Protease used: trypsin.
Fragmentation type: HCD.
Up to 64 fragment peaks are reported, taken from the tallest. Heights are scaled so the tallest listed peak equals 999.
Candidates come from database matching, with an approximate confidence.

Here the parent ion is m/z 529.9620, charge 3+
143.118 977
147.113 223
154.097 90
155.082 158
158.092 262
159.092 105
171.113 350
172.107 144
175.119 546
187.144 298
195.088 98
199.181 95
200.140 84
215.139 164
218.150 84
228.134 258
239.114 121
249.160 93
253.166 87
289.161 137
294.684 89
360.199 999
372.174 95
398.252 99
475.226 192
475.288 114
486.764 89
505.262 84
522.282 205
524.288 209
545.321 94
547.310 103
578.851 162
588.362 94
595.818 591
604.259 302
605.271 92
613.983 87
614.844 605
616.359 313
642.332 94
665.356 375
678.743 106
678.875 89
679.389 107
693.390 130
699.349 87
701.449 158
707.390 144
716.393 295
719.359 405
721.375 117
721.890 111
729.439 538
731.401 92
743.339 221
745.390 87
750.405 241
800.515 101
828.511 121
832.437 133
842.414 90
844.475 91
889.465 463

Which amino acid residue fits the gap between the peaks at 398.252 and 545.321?
A residue mass of 147.068, that of phenylalanine (F), matches the observed gap of 147.069.

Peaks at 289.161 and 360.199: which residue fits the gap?
Spacing 71.038 -> alanine (A), residue mass 71.037.

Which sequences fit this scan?
1) AGLRFALVREDAGGR [confident]

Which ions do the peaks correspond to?
y1 (175.119), y3 (289.161), y4 (360.199), y5 (475.226), y9++ (486.764), y10++ (522.282), y11++ (595.818), b4 (398.252), b5 (545.321), b6 (616.359), b7 (729.439), b8 (828.511), b11++ (614.844), b13++ (678.875), b14++ (707.390), y1-NH3 (158.092), y7-NH3 (743.339), y7-NH3++ (372.174), y8-NH3 (842.414), y12-NH3++ (665.356), y13-NH3++ (721.890), y14-NH3++ (750.405), a6 (588.362), a7 (701.449), a8 (800.515), parent-NH3+++ (524.288)
Probably mixed in: GLGLDESGLAK, charge 2, m/z 530.29; its peaks: y1 (147.113), b2 (171.113), y2 (218.150), b3 (228.134), y5 (475.288), y7 (719.359), y8 (832.437), y9 (889.465)